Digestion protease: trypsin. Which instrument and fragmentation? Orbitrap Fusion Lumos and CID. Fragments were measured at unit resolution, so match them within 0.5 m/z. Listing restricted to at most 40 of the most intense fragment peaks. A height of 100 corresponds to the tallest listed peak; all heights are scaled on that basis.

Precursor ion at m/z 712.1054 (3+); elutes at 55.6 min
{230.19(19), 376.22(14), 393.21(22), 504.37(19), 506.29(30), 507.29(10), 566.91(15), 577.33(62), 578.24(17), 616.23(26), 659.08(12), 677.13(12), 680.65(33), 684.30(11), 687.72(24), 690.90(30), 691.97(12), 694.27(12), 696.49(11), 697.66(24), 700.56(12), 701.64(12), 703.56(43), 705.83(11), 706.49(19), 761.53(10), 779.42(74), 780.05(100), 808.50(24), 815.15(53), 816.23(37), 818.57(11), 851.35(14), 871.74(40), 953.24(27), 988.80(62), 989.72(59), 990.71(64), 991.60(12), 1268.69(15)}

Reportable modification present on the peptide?
Yes. Modification list: a TMT 6/10/11-plex tag on the N-terminus, a TMT 6/10/11-plex tag on K12 and a TMT 6/10/11-plex tag on K15.

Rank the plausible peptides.
[TMT6plex]-YLAPSGPSGTLK[TMT6plex]AGK[TMT6plex]
Confidence: confident, 99%

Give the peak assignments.
376.22  y1 +K[TMT6plex]
504.37  y3 +AG
566.91  y7(2+)
659.08  y9(2+) +PS
687.72  y10(2+) +G
779.42  y12(2+) +PS
815.15  y13(2+) +A
871.74  y14(2+) +L
393.21  b1 +[TMT6plex]-Y
506.29  b2 +L
577.33  b3 +A
761.53  b5 +PS
818.57  b6 +G
851.35  b13(2+)
706.49  p-H2O(3+)
507.29  b2+i
578.24  b3+i

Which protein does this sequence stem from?
Fascin (FSCN1, Q16658), residues 230 to 244.

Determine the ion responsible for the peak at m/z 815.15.
Peak m/z 815.15 -> y13(2+): the last 13 residues (APSGPSGTLKAGK), charge 2+.